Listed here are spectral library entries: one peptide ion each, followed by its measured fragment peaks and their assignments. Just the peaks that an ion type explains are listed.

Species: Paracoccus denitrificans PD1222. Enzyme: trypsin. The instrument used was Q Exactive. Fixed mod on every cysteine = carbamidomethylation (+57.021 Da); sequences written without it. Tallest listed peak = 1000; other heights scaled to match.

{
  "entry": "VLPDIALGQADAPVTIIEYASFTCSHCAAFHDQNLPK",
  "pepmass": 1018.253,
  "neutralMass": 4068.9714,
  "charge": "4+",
  "mz": [280.166,284.125,298.177,326.172,372.153,397.208,411.260,425.237,538.323,599.352,609.363,653.387,714.379,722.454,851.439,893.379,966.926,998.500,1010.450,1045.967,1127.495,1140.575,1164.618,1183.006,1183.516,1192.023,1248.570,1300.607,1305.101,1355.619,1444.739,1453.689],
  "rel": [834,114,570,883,248,611,209,197,248,354,679,116,123,462,267,165,301,227,757,528,1000,117,519,121,204,605,736,118,294,314,98,585],
  "annotation": ["PVT-H2O internal","DAP internal","PVT internal","LPD internal","GQAD internal","PDIA internal","PVTI internal","b4","b5","y5","b6","PVTIIE internal","y6","b7","y7","y15²⁺","y16²⁺","y8","y17²⁺","y18²⁺","y19²⁺","y10","b12","y20-H2O²⁺","y20-NH3²⁺","y20²⁺","y21²⁺","y11","y22²⁺","y23²⁺","b15-NH3","y25²⁺"]
}
Probability correct: 0.99

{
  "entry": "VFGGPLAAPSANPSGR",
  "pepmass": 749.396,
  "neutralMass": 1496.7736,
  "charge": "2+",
  "mz": [120.081,175.119,212.103,219.149,232.141,247.145,282.182,325.187,353.219,416.227,530.263,569.305,642.365,785.390,856.427,927.463,1137.605,1251.644],
  "rel": [269,40,67,170,292,79,79,63,63,104,152,71,55,1000,576,269,107,118],
  "annotation": ["immonium F","y1","GGP internal","a2","y2","b2","PLA internal","GGPL internal","PLAA internal","y4","y5","y12²⁺","b7","y8","y9","y10","y12","y14"]
}
Probability correct: 0.99

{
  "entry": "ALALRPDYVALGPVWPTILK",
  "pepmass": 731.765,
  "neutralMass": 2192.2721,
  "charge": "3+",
  "mz": [155.082,157.134,159.092,169.134,171.113,185.129,197.129,213.088,242.150,254.150,260.197,294.182,312.192,383.206,425.276,440.230,477.295,500.286,525.349,535.803,571.382,737.436,757.460,856.533,900.497,953.582,999.565,1010.607,1042.604,1070.600,1155.685,1183.684,1212.712,1240.707],
  "rel": [246,398,218,440,65,273,286,58,109,123,171,67,135,51,120,72,227,149,60,123,922,293,806,204,692,668,427,557,147,1000,134,279,51,471],
  "annotation": ["GP internal","a2","immonium W","PV-CO internal","VA internal","b2","PV internal","PD internal","ALG internal","GPV internal","y2","PTI-H2O internal","PTI internal","PVW internal","PTIL internal","GPVW internal","y8²⁺","b9²⁺","b5","b10²⁺","y5","b7","y6","y7","b8","y8","b9","y9","a10","b10","a11","b11","a12","b12"]
}
Probability correct: 0.99